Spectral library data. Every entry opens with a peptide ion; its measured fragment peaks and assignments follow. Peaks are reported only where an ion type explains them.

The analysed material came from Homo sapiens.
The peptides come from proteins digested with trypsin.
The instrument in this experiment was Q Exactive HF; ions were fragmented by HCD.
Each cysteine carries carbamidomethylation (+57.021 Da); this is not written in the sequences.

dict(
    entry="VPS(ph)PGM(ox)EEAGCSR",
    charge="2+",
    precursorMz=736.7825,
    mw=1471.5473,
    m_z=np.array([155.082, 169.134, 175.119, 197.129, 262.151, 265.059, 266.150, 364.127, 422.182, 446.185, 478.184, 479.204, 523.222, 546.216, 550.241, 555.222, 589.733, 638.259, 655.248, 661.274, 679.283, 687.248, 687.789, 704.783, 790.315, 808.326, 891.363, 937.348, 948.386, 955.362, 1012.383, 1045.438, 1091.424, 1109.436, 1178.456]),
    relInt=np.array([7, 18, 16, 30, 10, 40, 26, 44, 12, 12, 18, 56, 42, 16, 76, 85, 61, 26, 19, 9, 75, 39, 20, 24, 12, 86, 84, 6, 36, 65, 37, 100, 9, 69, 17]),
    label=["PG internal", "a2", "y1", "b2", "y2", "PS(ph) internal", "b3-H3PO4", "b3", "y3", "y8-CH4SO^2+", "y8^2+", "y4", "y10-CH4SO^2+", "y10-H2O^2+", "y5", "y10^2+", "y11-H3PO4^2+", "y12-H3PO4^2+", "y12-CH4SO^2+", "y6-H2O", "y6", "y12^2+", "prec-H3PO4^2+", "prec-CH4SO^2+", "y7-H2O", "y7", "y8-CH4SO", "y8-H2O", "y9-CH4SO", "y8", "y9", "y10-CH4SO", "y10-H2O", "y10", "y11-H3PO4"]
)
Posterior probability: 0.99